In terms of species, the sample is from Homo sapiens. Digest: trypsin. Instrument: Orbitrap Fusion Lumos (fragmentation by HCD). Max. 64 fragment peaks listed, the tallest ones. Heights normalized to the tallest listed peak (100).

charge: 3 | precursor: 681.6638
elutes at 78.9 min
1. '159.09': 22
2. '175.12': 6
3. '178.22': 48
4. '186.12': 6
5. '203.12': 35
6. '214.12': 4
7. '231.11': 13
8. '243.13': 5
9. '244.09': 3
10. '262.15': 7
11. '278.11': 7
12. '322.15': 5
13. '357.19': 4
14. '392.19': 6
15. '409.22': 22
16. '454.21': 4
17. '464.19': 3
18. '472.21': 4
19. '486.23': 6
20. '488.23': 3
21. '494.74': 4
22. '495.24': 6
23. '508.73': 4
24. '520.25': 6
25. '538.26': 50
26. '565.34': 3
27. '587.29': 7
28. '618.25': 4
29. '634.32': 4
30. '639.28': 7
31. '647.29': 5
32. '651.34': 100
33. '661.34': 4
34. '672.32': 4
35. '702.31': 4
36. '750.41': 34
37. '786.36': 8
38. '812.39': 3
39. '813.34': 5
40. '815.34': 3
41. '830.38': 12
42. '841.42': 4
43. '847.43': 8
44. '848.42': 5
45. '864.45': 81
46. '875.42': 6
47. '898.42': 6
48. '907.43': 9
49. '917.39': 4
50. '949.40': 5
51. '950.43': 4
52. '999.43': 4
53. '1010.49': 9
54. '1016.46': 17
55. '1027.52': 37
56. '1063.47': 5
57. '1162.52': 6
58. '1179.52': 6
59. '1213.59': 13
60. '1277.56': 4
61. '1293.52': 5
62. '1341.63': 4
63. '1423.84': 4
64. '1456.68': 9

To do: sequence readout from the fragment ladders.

Taking the precursor at m/z 681.6638 with its charge of 3+, we get a neutral mass of 2041.970 Da.

y ladder from the C-terminus, baseline water + proton = 19.018:
y1 175.12: +156.10 = R
y2 262.15: +87.03 = S
y3 409.22: +147.07 = F
y4 538.26: +129.04 = E
y5 651.34: +113.08 = L/I
y6 750.41: +99.07 = V
y7 864.45: +114.04 = N
y8 1027.52: +163.07 = Y
y9 1213.59: +186.07 = W
y11 1456.68: +243.09 = a gap that could be D + Q, or E + N, or G + W
MH+ - last y ion: 586.30 = residues left unassigned

b series, N-terminal residue first, counted from a proton (1.007):
b2 231.11: +230.10 = a gap that could be E + T, or M + V
b 587.29: +356.18 = residues left unassigned
b 702.31: +115.02 = D
b 830.38: +128.07 = Q
b 1016.46: +186.08 = W
b 1179.52: +163.06 = Y

Combined: (230.10 Da)(356.18 Da)DQWYNVLEFSR. These steps give only the mass of each gap. Read L as L or I.

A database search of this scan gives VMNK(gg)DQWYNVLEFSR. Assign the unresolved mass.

- VM: calculated 230.109, observed 230.10
- NK(gg): calculated 356.181, observed 356.18
The peptide's calculated mass is 2041.968 Da.

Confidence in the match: 0.99
Fragment annotation: Imm-W (159.09) | y1 (175.12) | internal NV-28 (186.12) | a2 (203.12) | internal NV (214.12) | b2 (231.11) | internal LE (243.13) | internal DQ (244.09) | y2 (262.15) | internal YN (278.11) | internal NK(gg) (357.19) | y3-17 (392.19) | y3 (409.22) | internal WYN (464.19) | internal NK(gg)D (472.21) | internal K(gg)DQ (486.23) | b7^2+ (508.73) | y4-18 (520.25) | y4 (538.26) | b4 (587.29) | y5-17 (634.32) | b9^2+ (647.29) | y5 (651.34) | b5 (702.31) | y6 (750.41) | b6 (830.38) | y7-17 (847.43) | y7 (864.45) | y13-17^2+ (898.42) | b7-17 (999.43) | y8-17 (1010.49) | b7 (1016.46) | y8 (1027.52) | b8 (1179.52) | y9 (1213.59) | y11 (1456.68)